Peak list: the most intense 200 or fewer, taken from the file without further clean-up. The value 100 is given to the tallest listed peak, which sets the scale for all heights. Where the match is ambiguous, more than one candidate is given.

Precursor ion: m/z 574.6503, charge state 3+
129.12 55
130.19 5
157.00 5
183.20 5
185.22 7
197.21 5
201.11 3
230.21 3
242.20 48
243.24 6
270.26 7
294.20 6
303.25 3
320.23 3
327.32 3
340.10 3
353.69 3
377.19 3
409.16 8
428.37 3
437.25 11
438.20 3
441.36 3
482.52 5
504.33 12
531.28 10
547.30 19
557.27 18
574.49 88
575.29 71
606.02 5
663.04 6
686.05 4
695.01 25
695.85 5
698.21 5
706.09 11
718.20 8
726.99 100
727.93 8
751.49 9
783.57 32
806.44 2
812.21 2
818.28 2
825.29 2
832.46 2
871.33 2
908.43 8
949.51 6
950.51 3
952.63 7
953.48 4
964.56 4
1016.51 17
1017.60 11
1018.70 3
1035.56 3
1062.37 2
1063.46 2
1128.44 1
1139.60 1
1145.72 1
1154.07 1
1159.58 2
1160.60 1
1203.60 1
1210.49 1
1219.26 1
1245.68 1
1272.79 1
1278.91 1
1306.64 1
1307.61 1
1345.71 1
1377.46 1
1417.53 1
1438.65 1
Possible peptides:
1. [Carbamidomethyl]-VLGNAGHPSSLKPIM[Oxidation]K [highly likely, 85%]
Modifications: carbamidomethylation on the N-terminus and oxidation on M15
Molecular formula: C75H128N22O22S
Theoretical neutral mass: 1720.9294 Da
Mass error: -0.2 ppm
Intensity explained: 44%
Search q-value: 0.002
Protein: Vitellogenin 2 (vtg2, Q1MTC4)
Location: 483-498
Measured neutral mass: 1720.929 Da
Order not shown by the fragments: G6-H7, P8-K12, P13-I14, M15-K16
Interpreted peaks:
- 294.20: y2
- 504.33: y4
- 1016.51: y9
- 606.02: y11²⁺
- 726.99: y14²⁺
- 783.57: y15²⁺
- 157.00: b1
- 270.26: b2
- 327.32: b3
- 441.36: b4
- 353.69: b7²⁺
- 242.20: a2
- 129.12: a1 or y1-H2O
- 706.09: b14-H2O²⁺ or b7
- 718.20: y14-H2O²⁺ or y14-NH3²⁺
- 1017.60: y9 isotope

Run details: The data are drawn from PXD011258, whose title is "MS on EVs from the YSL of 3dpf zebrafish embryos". The sample analysed here came from Danio rerio. The sample: material: extracellular vesicles. Cleaved with trypsin. Spectra were recorded on LTQ Orbitrap using HCD fragmentation. Fragment tolerance: 0.5 m/z.